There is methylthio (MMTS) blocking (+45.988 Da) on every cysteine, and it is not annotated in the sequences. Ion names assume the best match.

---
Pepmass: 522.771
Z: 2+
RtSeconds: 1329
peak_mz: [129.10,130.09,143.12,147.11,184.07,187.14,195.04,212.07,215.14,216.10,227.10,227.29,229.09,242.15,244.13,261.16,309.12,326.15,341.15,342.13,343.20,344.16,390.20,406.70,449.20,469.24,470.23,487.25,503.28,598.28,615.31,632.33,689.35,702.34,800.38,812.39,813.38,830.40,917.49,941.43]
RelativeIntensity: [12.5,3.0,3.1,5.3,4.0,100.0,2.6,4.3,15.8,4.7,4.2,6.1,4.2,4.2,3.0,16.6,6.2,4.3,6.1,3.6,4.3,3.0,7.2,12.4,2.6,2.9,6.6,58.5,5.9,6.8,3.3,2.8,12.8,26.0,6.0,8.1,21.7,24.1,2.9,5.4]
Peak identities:
| m/z | ion |
|---|---|
| 147.11 | y1 |
| 261.16 | y2 |
| 390.20 | y3 |
| 487.25 | y4 |
| 244.13 | y4²⁺ |
| 615.31 | y5 |
| 702.34 | y6 |
| 830.40 | y7 |
| 215.14 | b2 |
| 343.20 | b3 |
| 129.10 | y1-H2O |
| 130.09 | y1-NH3 |
| 469.24 | y4-H2O |
| 470.23 | y4-NH3 |
| 598.28 | y5-NH3 |
| 812.39 | y7-H2O |
| 813.38 | y7-NH3 |
| 406.70 | y7-H2O²⁺ |
| 187.14 | a2 |
| 216.10 | int(QS) |
| 227.10 | int(PE) |
| 242.15 | int(LQ) |
| 326.15 | int(QSQ-H2O) |
| 341.15 | int(PEN) |
| 344.16 | int(QSQ) |
Putative peptide: TLQSQPENK, probability 99%
Chemical formula: C43H73N13O17 | Monoisotopic mass: 1043.5247 Da | Explained intensity: 83% | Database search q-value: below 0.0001 | Precursor neutral mass: 1043.527 Da | Order taken from the database: T1-L2

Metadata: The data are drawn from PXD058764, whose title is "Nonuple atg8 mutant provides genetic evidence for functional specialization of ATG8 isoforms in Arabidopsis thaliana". Sample from Arabidopsis thaliana. Experimental condition: strain: Col-0; material: seedlings, 7-day-old; extract: streptavidin pull-down of biotinylated proteins, on-bead trypsin digest. Cleaved with trypsin. Acquired on Orbitrap Exploris 480 with HCD.